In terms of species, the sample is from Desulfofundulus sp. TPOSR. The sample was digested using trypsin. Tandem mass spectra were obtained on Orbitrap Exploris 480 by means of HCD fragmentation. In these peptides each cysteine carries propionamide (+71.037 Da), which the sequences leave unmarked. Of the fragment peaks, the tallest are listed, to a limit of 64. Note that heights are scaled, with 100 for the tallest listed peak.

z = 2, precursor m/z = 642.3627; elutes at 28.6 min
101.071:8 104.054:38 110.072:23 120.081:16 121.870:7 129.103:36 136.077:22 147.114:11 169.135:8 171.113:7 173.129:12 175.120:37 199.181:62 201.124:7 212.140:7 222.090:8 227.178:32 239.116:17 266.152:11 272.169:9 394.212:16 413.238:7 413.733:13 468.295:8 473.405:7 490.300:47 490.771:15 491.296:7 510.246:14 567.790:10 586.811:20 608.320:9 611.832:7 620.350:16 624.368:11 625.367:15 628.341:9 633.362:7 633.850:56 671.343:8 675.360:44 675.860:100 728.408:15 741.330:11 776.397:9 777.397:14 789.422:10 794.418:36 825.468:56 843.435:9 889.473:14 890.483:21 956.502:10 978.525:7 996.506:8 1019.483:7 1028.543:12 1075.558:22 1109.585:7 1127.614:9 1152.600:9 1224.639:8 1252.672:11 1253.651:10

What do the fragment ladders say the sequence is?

Neutral precursor mass: 1282.711 Da, from m/z 642.3627 at charge 2+.

Take water plus a proton (19.018) as the start and read the y series from the C-terminus:
y1 175.120: +156.102 = R
y? 490.300: +315.180 = an open gap
y? 1028.543: +538.243 = an open gap
y? 1127.614: +99.071 = V
The gap from the last y ion to the whole peptide (MH+) is 156.10, which corresponds to R

b ions: N-terminus first, starting mass one proton (1.007):
b? 794.418: +793.411 = an open gap
b? 996.506: +202.088 = maybe A + M, or T + T; order not shown
b? 1109.585: +113.079 = L/I
End of the b ladder to MH+ - H2O: 156.12 = R

From these steps alone: RV<gap 538.243><gap 202.088>LR. Any L could be I.

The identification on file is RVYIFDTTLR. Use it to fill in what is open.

538.243: YIFD, 538.243 by calculation
202.088: TT, 202.095 by calculation
Its calculated mass is 1282.703 Da, and the precursor gives 1282.711.

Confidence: strong
Peak labels: 120.081 Imm-F, 136.077 Imm-Y, 175.120 y1, 490.300 y4, 633.362 p-18^2, 633.850 p-17^2, 776.397 b6-18, 777.397 b6-17, 794.418 b6, 996.506 b8, 1028.543 y8, 1109.585 b9, 1127.614 y9